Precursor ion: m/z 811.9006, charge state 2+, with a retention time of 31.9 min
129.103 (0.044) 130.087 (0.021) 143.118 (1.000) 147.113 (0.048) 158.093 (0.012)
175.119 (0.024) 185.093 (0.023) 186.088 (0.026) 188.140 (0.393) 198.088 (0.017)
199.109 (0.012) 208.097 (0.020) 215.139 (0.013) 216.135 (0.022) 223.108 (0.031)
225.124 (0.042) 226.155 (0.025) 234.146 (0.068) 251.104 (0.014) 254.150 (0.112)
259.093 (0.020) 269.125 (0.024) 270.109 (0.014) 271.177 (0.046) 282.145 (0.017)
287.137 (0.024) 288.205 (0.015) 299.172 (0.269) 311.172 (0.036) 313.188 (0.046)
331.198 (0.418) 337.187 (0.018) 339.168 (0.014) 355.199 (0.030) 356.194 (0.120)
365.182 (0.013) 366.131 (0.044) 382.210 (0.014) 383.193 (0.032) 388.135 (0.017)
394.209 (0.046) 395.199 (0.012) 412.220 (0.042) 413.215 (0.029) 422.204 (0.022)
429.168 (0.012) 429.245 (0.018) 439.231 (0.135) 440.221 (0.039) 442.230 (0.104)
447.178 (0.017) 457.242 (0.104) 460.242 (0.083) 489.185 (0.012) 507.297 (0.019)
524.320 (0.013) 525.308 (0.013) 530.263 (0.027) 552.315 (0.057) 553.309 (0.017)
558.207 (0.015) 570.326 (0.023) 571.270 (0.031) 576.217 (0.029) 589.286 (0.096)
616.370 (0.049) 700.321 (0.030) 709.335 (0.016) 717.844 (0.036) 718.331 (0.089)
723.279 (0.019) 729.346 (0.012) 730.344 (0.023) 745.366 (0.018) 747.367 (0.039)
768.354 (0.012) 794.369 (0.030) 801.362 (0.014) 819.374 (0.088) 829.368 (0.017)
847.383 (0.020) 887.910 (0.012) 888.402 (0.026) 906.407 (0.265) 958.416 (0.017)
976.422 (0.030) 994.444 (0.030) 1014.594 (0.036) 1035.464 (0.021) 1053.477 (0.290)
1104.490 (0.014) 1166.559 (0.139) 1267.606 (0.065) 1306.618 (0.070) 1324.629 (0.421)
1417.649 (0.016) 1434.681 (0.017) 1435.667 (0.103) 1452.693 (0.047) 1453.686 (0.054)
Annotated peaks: 147.113 = y1, 234.146 = y2, 331.198 = y3, 460.242 = y4, 589.286 = y5, 718.331 = y6, 819.374 = y7, 906.407 = y8, 1053.477 = y9, 1166.559 = y10, 1267.606 = y11, 1324.629 = y12, 1452.693 = y13, 299.172 = b2, 356.194 = b3, 457.242 = b4, 570.326 = b5, 129.103 = y1-H2O, 130.087 = y1-NH3, 216.135 = y2-H2O, 313.188 = y3-H2O, 442.230 = y4-H2O, 571.270 = y5-H2O, 700.321 = y6-H2O, 801.362 = y7-H2O, 888.402 = y8-H2O, 1035.464 = y9-H2O, 1306.618 = y12-H2O, 1434.681 = y13-H2O, 1435.667 = y13-NH3, 717.844 = y13-H2O++, 282.145 = b2-NH3, 339.168 = b3-NH3, 439.231 = b4-H2O, 552.315 = b5-H2O, 143.118 = a1, 271.177 = a2, 429.245 = a4, 158.093 = int. QG-CO, 185.093 = int. PS, 186.088 = int. QG, 215.139 = int. TL, 259.093 = int. EE, 269.125 = int. QGT-H2O, 287.137 = int. QGT, 388.135 = int. EEE, 489.185 = int. TEEE, 1453.686 = y13 iso1
Proposed sequence: (cam)-LQGTLFSTEEEPSK
Est. probability: 80%
Alternative assignments: anything else (confidence 20%)

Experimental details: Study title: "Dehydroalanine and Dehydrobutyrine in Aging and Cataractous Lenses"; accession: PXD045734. Taxonomy: Homo sapiens. Experimental condition: material: lens fiber cells; extract: urea-insoluble fraction. The protein sample was treated with trypsin for digestion. Note that the data were acquired on Q Exactive with HCD fragmentation.